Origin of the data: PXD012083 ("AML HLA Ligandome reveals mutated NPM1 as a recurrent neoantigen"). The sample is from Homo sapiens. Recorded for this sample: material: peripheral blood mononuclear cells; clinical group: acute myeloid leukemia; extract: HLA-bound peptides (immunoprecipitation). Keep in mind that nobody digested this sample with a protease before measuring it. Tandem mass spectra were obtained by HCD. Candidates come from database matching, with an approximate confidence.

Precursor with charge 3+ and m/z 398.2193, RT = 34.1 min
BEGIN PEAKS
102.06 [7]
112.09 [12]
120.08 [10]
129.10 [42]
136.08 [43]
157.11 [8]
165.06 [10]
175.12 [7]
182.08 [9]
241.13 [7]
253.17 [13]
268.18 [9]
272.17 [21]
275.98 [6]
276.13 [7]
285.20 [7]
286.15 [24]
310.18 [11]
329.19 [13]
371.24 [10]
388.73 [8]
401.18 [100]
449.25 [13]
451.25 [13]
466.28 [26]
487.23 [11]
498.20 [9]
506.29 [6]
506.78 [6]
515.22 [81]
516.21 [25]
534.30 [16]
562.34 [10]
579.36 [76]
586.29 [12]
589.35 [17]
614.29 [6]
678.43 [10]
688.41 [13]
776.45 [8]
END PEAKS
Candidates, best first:
* REDNVIRKY	near certain, 99%
Elemental formula: C51H85N17O16
Error: +0.0 ppm
Explained intensity: 64%
Backbone bonds with an ion: 7 of 8
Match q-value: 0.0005
Organism: Homo sapiens
Fragment assignments: 102.06 imm E; 112.09 imm R-NH3; 136.08 imm Y; 182.08 y1; 285.20 int RK; 286.15 b2; 310.18 y2; 401.18 b3; 449.25 y3-NH3; 466.28 y3; 487.23 a4; 498.20 b4-NH3; 506.29 b8++; 515.22 b4; 562.34 y4-NH3; 579.36 y4; 586.29 a5; 614.29 b5; 678.43 y5